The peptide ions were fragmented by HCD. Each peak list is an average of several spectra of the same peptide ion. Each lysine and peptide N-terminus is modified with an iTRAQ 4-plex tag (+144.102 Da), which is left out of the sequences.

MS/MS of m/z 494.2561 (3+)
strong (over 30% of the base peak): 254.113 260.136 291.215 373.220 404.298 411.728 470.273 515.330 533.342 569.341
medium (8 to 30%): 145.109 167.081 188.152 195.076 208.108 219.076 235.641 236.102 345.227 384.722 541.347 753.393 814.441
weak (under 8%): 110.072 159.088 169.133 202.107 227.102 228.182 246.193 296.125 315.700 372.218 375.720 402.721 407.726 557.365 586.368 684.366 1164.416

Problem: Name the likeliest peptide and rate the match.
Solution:
* DIPVDS(ph)PELK (secure)

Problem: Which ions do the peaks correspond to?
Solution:
145.109 intact tag
227.102 internal-PE
260.136 b1+
291.215 y1+
315.700 y4++
345.227 a2+
373.220 b2+
404.298 y2+
407.726 y6-H3PO4++
470.273 b3+
515.330 y3-H2O+
533.342 y3+
541.347 a4+
569.341 b4+
684.366 b5+
753.393 b6-H3PO4+
814.441 y6-H3PO4+

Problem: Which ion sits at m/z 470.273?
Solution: Ion: b3+. m/z: 470.273. Corresponds to the first 3 residues (DIP), charge 1+.

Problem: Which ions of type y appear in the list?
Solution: y1, y2, y3 and y4.

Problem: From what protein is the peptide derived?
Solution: Kininogen-1 (Kng1, O08677), residues 269 to 278.